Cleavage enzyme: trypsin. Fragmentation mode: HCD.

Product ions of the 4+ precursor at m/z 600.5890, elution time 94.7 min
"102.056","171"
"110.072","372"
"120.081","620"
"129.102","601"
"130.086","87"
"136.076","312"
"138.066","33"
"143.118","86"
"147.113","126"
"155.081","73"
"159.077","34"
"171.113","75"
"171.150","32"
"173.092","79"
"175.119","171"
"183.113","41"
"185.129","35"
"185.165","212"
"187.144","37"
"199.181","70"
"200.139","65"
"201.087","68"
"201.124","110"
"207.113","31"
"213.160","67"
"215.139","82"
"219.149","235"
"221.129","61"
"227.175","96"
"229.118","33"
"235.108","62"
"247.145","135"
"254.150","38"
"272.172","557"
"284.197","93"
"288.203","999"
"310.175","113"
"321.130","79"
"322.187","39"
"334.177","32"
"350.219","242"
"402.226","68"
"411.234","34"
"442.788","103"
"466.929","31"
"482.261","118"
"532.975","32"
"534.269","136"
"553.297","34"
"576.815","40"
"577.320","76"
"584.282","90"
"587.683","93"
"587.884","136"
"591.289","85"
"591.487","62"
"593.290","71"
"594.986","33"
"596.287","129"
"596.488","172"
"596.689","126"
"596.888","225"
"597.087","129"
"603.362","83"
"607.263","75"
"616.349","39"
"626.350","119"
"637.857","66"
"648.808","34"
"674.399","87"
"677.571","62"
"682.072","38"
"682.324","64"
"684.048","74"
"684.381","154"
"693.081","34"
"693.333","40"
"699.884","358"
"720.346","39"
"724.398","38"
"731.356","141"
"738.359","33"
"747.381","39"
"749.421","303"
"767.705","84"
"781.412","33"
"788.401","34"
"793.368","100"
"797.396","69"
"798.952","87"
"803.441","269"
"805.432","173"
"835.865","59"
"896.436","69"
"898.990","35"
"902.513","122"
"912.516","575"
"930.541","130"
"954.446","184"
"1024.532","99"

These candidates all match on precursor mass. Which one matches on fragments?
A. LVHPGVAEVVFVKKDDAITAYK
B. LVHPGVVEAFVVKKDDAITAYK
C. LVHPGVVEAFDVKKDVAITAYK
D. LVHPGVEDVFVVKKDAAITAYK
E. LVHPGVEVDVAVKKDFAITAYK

A fits best.

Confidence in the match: confident, 99%
Annotation: E immonium at 102.056 | H immonium at 110.072 | F immonium at 120.081 | y1-H2O at 129.102 | y1-NH3 at 130.086 | Y immonium at 136.076 | y1 at 147.113 | a2 at 185.165 | b2 at 213.160 | internal PGV at 254.150 | y2 at 310.175 | b3 at 350.219 | b8²⁺ at 402.226 | y12³⁺ at 466.929 | y4 at 482.261 | y14³⁺ at 532.975 | internal PGVAEV at 553.297 | y10²⁺ at 576.815 | b6 at 603.362 | y11²⁺ at 626.350 | b7 at 674.399 | y19³⁺ at 684.048 | y19³⁺ M+1 at 684.381 | y12²⁺ at 699.884 | y13²⁺ at 749.421 | y7 at 781.412 | y14²⁺ at 798.952 | b8 at 803.441 | y8 at 896.436 | y16²⁺ at 898.990 | b9 at 902.513 | y9 at 1024.532